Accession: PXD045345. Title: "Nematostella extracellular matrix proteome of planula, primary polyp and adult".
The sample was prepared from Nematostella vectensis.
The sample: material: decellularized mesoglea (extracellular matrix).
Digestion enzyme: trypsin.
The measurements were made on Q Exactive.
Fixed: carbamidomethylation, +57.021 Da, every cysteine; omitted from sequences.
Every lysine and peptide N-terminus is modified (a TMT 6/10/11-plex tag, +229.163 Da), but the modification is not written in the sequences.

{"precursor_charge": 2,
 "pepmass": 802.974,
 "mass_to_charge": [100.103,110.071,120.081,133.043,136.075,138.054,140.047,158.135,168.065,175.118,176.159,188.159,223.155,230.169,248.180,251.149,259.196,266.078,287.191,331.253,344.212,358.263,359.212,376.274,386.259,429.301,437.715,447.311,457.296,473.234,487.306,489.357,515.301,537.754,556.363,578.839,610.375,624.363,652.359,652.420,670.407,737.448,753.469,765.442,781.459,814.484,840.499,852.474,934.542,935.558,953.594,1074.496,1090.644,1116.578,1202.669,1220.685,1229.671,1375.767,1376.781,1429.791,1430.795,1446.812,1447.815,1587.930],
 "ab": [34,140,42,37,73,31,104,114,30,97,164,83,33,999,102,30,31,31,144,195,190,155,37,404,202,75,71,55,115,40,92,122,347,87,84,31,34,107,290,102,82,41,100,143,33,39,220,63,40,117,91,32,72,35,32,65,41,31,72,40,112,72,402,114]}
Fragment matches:
110.071	imm H
136.075	imm Y
223.155	int HL-CO
230.169	tag ion
251.149	int HL
259.196	a1
287.191	b1
358.263	a2
376.274	y1
386.259	b2
487.306	a3
489.357	y2
515.301	b3
624.363	a4
652.359	b4
652.420	y3
737.448	a5
753.469	y4
765.442	b5
840.499	y5
852.474	b6
1090.644	y7
1116.578	b8
1229.671	b9
Hits:
  GVEHLSTYLK: 99%
Modified residues: only the fixed ones
Share of listed intensity explained: 55%
Observed mass: 1603.933 Da
Stretches of unproven order: none